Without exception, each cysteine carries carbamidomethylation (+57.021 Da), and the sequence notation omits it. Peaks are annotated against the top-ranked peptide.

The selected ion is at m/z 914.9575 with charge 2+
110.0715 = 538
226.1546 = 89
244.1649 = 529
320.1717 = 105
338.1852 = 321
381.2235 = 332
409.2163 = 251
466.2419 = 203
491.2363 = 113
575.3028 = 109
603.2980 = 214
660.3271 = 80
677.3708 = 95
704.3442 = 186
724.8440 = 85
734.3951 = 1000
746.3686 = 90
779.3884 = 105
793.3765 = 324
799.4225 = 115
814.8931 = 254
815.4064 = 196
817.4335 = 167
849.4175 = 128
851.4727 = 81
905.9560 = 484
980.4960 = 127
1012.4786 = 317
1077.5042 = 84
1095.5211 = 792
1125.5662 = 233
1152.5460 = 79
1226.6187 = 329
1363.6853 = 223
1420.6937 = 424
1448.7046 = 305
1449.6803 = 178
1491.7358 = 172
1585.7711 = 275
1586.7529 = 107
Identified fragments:
m/z 244.16: y2 +PK
m/z 381.22: y3 +H
m/z 677.37: y6 +PAQ
m/z 734.40: y7 +G
m/z 849.42: y8 +D
m/z 1012.48: y9 +Y
m/z 1125.57: y10 +I
m/z 1226.62: y11 +T
m/z 1363.69: y12 +H
m/z 1420.69: y13 +G
m/z 1491.74: y14 +A
m/z 746.37: y14^2
m/z 814.89: y15^2 +H
m/z 338.19: b3 +VTH
m/z 409.22: b4 +A
m/z 466.24: b5 +G
m/z 603.30: b6 +H
m/z 704.34: b7 +T
m/z 817.43: b8 +I
m/z 980.50: b9 +Y
m/z 1095.52: b10 +D
m/z 1152.55: b11 +G
m/z 1448.70: b14 +PAQ
m/z 724.84: b14^2
m/z 1585.77: b15 +H
m/z 793.38: b15^2
m/z 226.15: y2-H2O
m/z 320.17: b3-H2O
m/z 799.42: b8-H2O
m/z 1077.50: b10-H2O
m/z 575.30: a6
m/z 905.96: prec-H2O^2
m/z 110.07: imm. H
Peptide candidates:
1. VTHAGHTIYDGPAQHPK 0.99
Calculated mass: 1827.9016 Da; Error: -0.6 ppm; Matched intensity: 91%; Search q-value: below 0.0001; Taxon: Rhizobium johnstonii; Order not fixed by the main ion series: V1-T2, P12-Q14, P16-K17

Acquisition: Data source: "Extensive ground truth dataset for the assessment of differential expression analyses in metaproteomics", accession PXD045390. The proteins were cleaved with trypsin. Instrument: Orbitrap Exploris 480; fragmentation: HCD.